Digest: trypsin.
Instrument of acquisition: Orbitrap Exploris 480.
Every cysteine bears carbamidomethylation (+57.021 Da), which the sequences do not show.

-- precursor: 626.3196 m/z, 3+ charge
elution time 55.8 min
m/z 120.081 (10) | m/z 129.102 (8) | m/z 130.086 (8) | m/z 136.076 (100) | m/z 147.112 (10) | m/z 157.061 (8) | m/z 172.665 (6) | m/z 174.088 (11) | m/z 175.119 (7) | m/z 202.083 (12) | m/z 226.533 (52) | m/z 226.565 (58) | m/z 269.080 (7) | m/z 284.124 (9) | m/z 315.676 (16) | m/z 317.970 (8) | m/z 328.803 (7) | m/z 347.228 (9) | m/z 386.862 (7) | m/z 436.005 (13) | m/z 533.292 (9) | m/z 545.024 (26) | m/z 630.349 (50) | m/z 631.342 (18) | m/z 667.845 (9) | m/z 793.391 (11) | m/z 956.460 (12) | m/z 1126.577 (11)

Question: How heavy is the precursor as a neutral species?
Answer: In daltons, 1875.937, from (m/z − 1.00728) × 3.

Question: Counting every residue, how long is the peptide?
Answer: Residues: 17.

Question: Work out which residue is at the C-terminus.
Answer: It is lysine (K).

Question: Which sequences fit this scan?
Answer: NSEVIHAGLYYPADSLK (confidence 0.99)

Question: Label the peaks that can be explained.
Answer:
129.102: y1-H2O
130.086: y1-NH3
136.076: Y immonium
147.112: y1
174.088: a2
202.083: b2
284.124: internal-PAD
315.676: y6^2
347.228: y3
533.292: y5
630.349: y6
667.845: y12^2
956.460: y8
1126.577: y10

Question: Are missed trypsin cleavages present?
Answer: No, none.

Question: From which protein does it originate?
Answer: L-2-hydroxyglutarate dehydrogenase, mitochondrial (FOMPIDRAFT_128789, S8FN86, Fomitopsis schrenkii), residues 69 to 85.

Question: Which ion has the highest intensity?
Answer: The ion observed at m/z 136.076 is Y immonium. It represents the immonium ion of tyrosine.